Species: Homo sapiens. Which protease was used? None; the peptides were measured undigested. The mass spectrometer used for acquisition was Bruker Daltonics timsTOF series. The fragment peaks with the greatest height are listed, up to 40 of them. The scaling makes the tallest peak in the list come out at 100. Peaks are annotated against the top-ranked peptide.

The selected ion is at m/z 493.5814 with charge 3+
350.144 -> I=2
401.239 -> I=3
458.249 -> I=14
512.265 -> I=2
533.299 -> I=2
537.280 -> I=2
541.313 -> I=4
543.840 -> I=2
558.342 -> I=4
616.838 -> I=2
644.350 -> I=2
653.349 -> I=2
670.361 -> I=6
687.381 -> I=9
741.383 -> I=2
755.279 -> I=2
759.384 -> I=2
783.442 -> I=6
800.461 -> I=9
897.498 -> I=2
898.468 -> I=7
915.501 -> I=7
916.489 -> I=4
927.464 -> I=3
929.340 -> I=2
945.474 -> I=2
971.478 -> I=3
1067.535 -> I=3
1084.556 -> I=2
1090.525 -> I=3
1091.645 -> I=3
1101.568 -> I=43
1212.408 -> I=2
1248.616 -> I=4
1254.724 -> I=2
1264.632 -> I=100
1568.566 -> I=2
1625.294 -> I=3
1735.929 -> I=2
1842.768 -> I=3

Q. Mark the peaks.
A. 558.342: y5 | 687.381: y6 | 800.461: y7 | 915.501: y8 | 458.249: y8++ | 1101.568: y9 | 1264.632: y10 | 541.313: y5-NH3 | 670.361: y6-NH3 | 783.442: y7-NH3 | 898.468: y8-NH3 | 350.144: internal-YW | 916.489: y8 isotope

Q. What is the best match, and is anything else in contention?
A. DVYWDIEGAVRR
How sure: very high, 99%

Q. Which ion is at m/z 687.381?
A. For m/z 687.381, the assignment is y6: the last 6 residues (EGAVRR), charge 1+.

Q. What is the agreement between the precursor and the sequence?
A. Calculated m/z: 493.5844; error: -6.1 ppm.

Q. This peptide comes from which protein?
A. GPI-anchor transamidase component PIGS (PIGS, Q96S52), residues 242 to 253.

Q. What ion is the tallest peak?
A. The signal at m/z 1264.632 is annotated y10: the last 10 residues (YWDIEGAVRR), charge 1+.